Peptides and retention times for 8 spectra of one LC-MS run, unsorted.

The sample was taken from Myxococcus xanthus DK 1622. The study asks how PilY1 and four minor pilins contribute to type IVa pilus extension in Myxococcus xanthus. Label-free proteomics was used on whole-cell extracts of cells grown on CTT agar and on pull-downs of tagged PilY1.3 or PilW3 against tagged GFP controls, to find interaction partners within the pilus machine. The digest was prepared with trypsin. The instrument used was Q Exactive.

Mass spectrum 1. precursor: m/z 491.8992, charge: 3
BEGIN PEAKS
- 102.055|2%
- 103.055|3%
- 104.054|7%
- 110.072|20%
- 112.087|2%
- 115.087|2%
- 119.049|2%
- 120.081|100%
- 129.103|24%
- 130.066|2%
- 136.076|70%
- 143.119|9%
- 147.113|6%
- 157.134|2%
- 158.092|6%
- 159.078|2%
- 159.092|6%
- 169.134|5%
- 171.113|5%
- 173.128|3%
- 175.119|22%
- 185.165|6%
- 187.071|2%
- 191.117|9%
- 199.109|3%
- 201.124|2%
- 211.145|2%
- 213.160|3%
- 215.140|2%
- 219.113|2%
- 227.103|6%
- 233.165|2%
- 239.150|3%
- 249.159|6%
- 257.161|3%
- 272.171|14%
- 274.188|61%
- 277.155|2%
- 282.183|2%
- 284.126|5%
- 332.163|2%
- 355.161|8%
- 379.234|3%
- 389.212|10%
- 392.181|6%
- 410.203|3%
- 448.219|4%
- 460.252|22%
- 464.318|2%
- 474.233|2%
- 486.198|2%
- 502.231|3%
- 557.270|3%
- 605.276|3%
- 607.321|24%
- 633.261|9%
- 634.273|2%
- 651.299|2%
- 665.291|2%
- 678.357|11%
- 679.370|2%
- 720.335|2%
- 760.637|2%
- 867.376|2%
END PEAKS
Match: MPEGAFYAFADVR
How sure: high, 99%
Other possibilities: none
Labelled peaks: 175.119 is y1 +R, 274.188 is y2 +V, 389.212 is y3 +D, 460.252 is y4 +A, 607.321 is y5 +F, 678.357 is y6 +A, 448.219 is y12³⁺, 486.198 is b5, 633.261 is b6 +F, 867.376 is b8 +YA, 158.092 is y1-NH3, 257.161 is y2-NH3, 605.276 is a6, 159.078 is EG-CO internal, 187.071 is EG internal, 191.117 is AF-CO internal, 199.109 is PE-CO internal, 219.113 is AF internal, 227.103 is PE internal, 284.126 is PEG internal, 355.161 is PEGA internal, 502.231 is PEGAF internal, 665.291 is PEGAFY internal, 102.055 is imm(E), 104.054 is imm(M), 112.087 is imm(R-NH3), 120.081 is imm(F), 136.076 is imm(Y)
tR = 78.7 min

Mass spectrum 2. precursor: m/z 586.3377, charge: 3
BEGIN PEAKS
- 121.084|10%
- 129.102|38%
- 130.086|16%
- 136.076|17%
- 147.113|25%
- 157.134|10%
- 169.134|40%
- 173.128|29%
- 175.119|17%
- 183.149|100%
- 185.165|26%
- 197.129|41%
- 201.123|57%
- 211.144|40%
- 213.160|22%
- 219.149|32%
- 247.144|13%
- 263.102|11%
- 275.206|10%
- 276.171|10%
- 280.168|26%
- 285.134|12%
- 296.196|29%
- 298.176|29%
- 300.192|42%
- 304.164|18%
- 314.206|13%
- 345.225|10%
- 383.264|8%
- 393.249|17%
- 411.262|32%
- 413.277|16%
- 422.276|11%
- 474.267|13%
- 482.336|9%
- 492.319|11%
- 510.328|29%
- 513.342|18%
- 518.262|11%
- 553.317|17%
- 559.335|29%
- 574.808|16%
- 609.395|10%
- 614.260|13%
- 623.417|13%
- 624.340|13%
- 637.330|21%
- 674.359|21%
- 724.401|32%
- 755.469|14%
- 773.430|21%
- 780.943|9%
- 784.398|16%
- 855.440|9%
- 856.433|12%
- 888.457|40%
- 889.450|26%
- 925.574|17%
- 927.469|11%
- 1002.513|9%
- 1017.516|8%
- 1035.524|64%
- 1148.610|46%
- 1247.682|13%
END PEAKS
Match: VPLSLVLFDVDHFKK
How sure: high, 99%
Other possibilities: none
Labelled peaks: 147.113 is y1 +K, 275.206 is y2 +K, 422.276 is y3 +F, 559.335 is y4 +H, 280.168 is y4²⁺, 674.359 is y5 +D, 773.430 is y6 +V, 888.457 is y7 +D, 1035.524 is y8 +F, 518.262 is y8²⁺, 1148.610 is y9 +L, 574.808 is y9²⁺, 1247.682 is y10 +V, 624.340 is y10²⁺, 724.401 is y12²⁺ +SL, 780.943 is y13²⁺ +L, 553.317 is y14³⁺ +P, 197.129 is b2 +VP, 510.328 is b5 +LSL, 609.395 is b6 +V, 129.102 is y1-H2O, 130.086 is y1-NH3, 1017.516 is y8-H2O, 492.319 is b5-H2O, 169.134 is a2, 482.336 is a5, 296.196 is LSL-H2O internal, 298.176 is PLS internal, 300.192 is SLV internal, 314.206 is LSL internal, 411.262 is PLSL internal, 413.277 is LSLV internal
Likely also present: IATDDEALAAFYEVAR (3+, m/z 585.63): 175.119 is y1, 345.225 is y3, 474.267 is y4, 637.330 is y5, 784.398 is y6, 855.440 is y7
tR = 88.2 min

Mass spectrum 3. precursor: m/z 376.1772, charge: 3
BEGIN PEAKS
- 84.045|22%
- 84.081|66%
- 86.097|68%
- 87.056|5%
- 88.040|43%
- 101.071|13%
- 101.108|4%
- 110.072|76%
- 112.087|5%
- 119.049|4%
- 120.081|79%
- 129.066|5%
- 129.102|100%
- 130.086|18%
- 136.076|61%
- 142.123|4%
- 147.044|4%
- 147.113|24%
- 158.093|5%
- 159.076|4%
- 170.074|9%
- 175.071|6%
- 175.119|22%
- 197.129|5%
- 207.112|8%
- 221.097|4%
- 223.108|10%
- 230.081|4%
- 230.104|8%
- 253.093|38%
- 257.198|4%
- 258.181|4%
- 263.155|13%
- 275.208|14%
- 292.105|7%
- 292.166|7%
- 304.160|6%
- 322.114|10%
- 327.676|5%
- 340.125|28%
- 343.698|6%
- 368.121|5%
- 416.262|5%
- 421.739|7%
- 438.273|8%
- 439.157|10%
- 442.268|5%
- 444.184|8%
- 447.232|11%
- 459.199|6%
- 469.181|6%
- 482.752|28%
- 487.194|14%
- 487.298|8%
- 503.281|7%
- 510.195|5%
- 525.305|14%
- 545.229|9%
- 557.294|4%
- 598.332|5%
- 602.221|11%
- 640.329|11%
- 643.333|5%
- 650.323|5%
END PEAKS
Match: HDSFDSYKK
How sure: high, 99%
Other possibilities: none
Labelled peaks: 147.113 is y1 +K, 275.208 is y2 +K, 438.273 is y3 +Y, 525.305 is y4 +S, 263.155 is y4²⁺, 640.329 is y5 +D, 253.093 is b2 +HD, 340.125 is b3 +S, 487.194 is b4 +F, 602.221 is b5 +D, 129.102 is y1-H2O, 130.086 is y1-NH3, 257.198 is y2-H2O, 258.181 is y2-NH3, 322.114 is b3-H2O, 469.181 is b4-H2O, 459.199 is a4, 292.166 is YK internal, 84.081 is imm(K-NH3), 88.040 is imm(D), 101.108 is imm(K), 110.072 is imm(H), 120.081 is imm(F), 136.076 is imm(Y)
tR = 9.4 min

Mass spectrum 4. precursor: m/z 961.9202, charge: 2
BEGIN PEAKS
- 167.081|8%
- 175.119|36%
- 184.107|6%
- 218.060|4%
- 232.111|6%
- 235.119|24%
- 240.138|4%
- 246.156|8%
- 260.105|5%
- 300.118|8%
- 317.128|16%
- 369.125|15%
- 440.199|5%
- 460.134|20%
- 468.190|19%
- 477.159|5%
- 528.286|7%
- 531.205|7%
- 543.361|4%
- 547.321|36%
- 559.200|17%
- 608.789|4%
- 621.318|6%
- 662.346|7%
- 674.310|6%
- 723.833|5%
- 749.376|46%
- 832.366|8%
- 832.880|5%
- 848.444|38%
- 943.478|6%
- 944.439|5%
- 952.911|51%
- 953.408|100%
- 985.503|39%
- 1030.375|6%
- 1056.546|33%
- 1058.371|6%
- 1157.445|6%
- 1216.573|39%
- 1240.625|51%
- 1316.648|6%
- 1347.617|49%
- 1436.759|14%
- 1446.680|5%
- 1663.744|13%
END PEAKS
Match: QMGC(+57.02)VMC(+57.02)AHVSDSTIAR
How sure: high, 99%
Other possibilities: none
Labelled peaks: 175.119 is y1 +R, 246.156 is y2 +A, 547.321 is y5 +STI, 662.346 is y6 +D, 749.376 is y7 +S, 848.444 is y8 +V, 985.503 is y9 +H, 1056.546 is y10 +A, 1216.573 is y11 +C(+57.02), 608.789 is y11²⁺, 1347.617 is y12 +M, 674.310 is y12²⁺, 1446.680 is y13 +V, 1663.744 is y15 +GC(+57.02), 832.366 is y15²⁺, 260.105 is b2 +QM, 317.128 is b3 +G, 477.159 is b4 +C(+57.02), 460.134 is b4-NH3, 559.200 is b5-NH3, 1058.371 is b9-NH3, 1157.445 is b10-NH3, 232.111 is a2, 952.911 is parent-H2O²⁺, 953.408 is parent-NH3²⁺, 218.060 is GC(+57.02) internal
tR = 39.9 min

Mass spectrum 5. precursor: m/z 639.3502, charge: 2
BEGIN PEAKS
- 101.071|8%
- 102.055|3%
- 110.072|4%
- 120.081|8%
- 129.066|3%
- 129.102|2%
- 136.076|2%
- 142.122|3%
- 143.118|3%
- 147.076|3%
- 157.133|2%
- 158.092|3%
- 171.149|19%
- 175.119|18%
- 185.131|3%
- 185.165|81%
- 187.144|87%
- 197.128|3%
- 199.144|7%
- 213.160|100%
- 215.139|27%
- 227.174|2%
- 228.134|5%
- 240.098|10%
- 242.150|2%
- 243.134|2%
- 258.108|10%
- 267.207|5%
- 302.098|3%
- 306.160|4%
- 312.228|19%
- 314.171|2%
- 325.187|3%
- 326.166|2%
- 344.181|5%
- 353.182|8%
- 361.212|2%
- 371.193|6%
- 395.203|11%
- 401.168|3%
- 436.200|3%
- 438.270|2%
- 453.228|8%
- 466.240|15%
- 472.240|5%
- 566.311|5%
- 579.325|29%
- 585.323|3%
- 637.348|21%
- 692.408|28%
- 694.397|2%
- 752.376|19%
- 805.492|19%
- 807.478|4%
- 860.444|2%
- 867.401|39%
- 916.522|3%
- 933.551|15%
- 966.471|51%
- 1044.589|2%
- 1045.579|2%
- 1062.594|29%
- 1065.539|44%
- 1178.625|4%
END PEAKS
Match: VLVVDDAIFMR
How sure: high, 99%
Other possibilities: none
Labelled peaks: 175.119 is y1 +R, 306.160 is y2 +M, 453.228 is y3 +F, 566.311 is y4 +I, 637.348 is y5 +A, 752.376 is y6 +D, 867.401 is y7 +D, 966.471 is y8 +V, 1065.539 is y9 +V, 1178.625 is y10 +L, 213.160 is b2 +VL, 312.228 is b3 +V, 158.092 is y1-NH3, 436.200 is y3-NH3, 185.165 is a2, 171.149 is VV-CO internal, 199.144 is VV internal, 302.098 is DDA internal, 314.171 is VVD internal, 401.168 is VDDA internal, 120.081 is imm(F)
Likely also present: TIEQLILAGYR (2+, m/z 638.87): 215.139 is b2, 344.181 is b3, 395.203 is y3, 466.240 is y4, 472.240 is b4, 579.325 is y5, 585.323 is b5, 692.408 is y6, 805.492 is y7, 933.551 is y8, 1062.594 is y9
tR = 81.5 min

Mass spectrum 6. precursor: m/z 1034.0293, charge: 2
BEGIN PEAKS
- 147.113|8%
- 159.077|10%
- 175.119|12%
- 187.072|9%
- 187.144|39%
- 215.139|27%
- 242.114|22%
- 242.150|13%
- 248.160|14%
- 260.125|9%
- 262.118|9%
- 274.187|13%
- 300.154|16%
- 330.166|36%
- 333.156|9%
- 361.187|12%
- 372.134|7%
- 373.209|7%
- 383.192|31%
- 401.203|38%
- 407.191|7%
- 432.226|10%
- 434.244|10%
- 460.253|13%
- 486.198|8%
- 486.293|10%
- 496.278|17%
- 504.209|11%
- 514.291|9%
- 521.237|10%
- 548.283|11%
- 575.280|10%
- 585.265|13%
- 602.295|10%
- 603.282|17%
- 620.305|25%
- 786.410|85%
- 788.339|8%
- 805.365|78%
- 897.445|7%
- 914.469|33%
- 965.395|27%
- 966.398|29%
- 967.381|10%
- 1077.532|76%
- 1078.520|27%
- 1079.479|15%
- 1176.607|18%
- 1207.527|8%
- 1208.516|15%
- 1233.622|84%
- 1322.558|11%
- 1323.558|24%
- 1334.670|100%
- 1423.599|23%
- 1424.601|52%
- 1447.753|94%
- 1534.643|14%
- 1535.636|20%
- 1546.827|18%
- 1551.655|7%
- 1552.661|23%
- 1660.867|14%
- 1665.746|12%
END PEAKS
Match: STAFNVLTGVYQPTQGEVR
How sure: high, 99%
Other possibilities: none
Labelled peaks: 175.119 is y1 +R, 274.187 is y2 +V, 460.253 is y4 +GE, 786.410 is y7 +PTQ, 914.469 is y8 +Q, 1077.532 is y9 +Y, 1176.607 is y10 +V, 1233.622 is y11 +G, 1334.670 is y12 +T, 1447.753 is y13 +L, 1546.827 is y14 +V, 1660.867 is y15 +N, 260.125 is b3 +STA, 407.191 is b4 +F, 521.237 is b5 +N, 620.305 is b6 +V, 897.445 is y8-NH3, 242.114 is b3-H2O, 504.209 is b5-NH3, 602.295 is b6-H2O, 603.282 is b6-NH3, 159.077 is TG internal, 187.072 is GE internal, 262.118 is FN internal, 333.156 is AFN internal, 361.187 is FNV internal, 432.226 is AFNV internal
Likely also present: TLDALQTDELC(+57.02)PC(+57.02)NWTK (2+, m/z 1032.97): 147.113 is y1, 215.139 is b2, 248.160 is y2, 330.166 is b3, 401.203 is b4, 514.291 is b5, 548.283 is y4, 805.365 is y6, 965.395 is y7, 1207.527 is y9, 1322.558 is y10, 1423.599 is y11, 1551.655 is y12
tR = 75.4 min

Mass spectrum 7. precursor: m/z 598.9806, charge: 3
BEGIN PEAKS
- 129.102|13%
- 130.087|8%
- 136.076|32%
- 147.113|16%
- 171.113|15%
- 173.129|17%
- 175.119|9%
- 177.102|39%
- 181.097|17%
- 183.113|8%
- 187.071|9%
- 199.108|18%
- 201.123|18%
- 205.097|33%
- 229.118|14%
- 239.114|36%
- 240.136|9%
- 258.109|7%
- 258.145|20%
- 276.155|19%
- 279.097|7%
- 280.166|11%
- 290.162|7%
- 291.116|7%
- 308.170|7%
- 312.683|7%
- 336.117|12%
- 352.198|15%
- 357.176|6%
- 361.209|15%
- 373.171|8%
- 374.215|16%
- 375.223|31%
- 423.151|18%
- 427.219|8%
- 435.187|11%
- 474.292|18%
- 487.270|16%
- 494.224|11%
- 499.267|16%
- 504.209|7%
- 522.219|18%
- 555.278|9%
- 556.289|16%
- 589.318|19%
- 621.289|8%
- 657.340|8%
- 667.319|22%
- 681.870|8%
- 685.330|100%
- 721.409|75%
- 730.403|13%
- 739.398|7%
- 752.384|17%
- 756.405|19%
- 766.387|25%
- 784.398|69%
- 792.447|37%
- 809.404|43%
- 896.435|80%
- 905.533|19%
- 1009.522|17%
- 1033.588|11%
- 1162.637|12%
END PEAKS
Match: GFMPTVEQLAPHLGAAR
How sure: high, 99%
Other possibilities: none
Labelled peaks: 175.119 is y1 +R, 374.215 is y4 +GAA, 312.683 is y6²⁺ +HL, 721.409 is y7 +P, 361.209 is y7²⁺, 792.447 is y8 +A, 905.533 is y9 +L, 1033.588 is y10 +Q, 1162.637 is y11 +E, 730.403 is y14²⁺ +PTV, 487.270 is y14³⁺, 205.097 is b2 +GF, 766.387 is b15-H2O²⁺, 177.102 is a2, 308.170 is HLG internal, 357.176 is VEQ internal, 427.219 is PTVE internal, 555.278 is PTVEQ internal
Likely also present: HTIFGEVLSGYDVVEK (3+, m/z 598.31): 147.113 is y1, 239.114 is b2, 276.155 is y2, 352.198 is b3, 375.223 is y3, 474.292 is y4, 499.267 is b4, 556.289 is b5, 589.318 is y5, 685.330 is b6, 752.384 is y6, 784.398 is b7, 809.404 is y7, 896.435 is y8, 1009.522 is y9
tR = 77.0 min

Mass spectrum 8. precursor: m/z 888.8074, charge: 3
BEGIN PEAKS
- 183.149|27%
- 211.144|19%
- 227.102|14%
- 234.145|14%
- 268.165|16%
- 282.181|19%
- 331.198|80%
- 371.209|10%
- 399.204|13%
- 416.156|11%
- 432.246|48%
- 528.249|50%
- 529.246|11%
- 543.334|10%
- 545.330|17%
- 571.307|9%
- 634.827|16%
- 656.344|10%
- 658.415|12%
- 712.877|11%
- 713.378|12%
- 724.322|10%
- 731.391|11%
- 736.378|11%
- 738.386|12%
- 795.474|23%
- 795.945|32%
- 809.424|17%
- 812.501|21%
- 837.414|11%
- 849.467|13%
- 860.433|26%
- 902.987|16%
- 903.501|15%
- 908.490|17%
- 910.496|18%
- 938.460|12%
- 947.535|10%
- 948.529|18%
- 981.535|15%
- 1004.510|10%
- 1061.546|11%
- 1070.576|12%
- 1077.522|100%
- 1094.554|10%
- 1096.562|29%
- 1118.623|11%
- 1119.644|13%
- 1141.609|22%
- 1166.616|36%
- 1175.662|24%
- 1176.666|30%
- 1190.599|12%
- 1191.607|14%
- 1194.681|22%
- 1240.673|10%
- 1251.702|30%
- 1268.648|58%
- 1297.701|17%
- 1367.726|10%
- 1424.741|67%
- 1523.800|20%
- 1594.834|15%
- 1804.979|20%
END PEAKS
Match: GFKPLGMEPIAVGVTADADHIITPSK
How sure: high, 99%
Other possibilities: none
Labelled peaks: 234.145 is y2 +SK, 331.198 is y3 +P, 432.246 is y4 +T, 545.330 is y5 +I, 658.415 is y6 +I, 795.474 is y7 +H, 910.496 is y8 +D, 981.535 is y9 +A, 1096.562 is y10 +D, 1268.648 is y12 +TA, 634.827 is y12²⁺, 1367.726 is y13 +V, 1424.741 is y14 +G, 712.877 is y14²⁺, 1523.800 is y15 +V, 1594.834 is y16 +A, 1804.979 is y18 +PI, 902.987 is y18²⁺, 1061.546 is y21²⁺ +GME, 1166.616 is y23²⁺ +PL, 543.334 is b5, 731.391 is b7 +GM, 860.433 is b8 +E, 1070.576 is b10 +PI, 1141.609 is b11 +A, 571.307 is b11²⁺, 1240.673 is b12 +V, 1297.701 is b13 +G, 713.378 is b7-H2O, 183.149 is PL-CO internal, 211.144 is PL internal, 227.102 is EP internal, 268.165 is PLG internal, 282.181 is PIA internal, 399.204 is PLGM internal, 528.249 is PLGME internal
tR = 83.6 min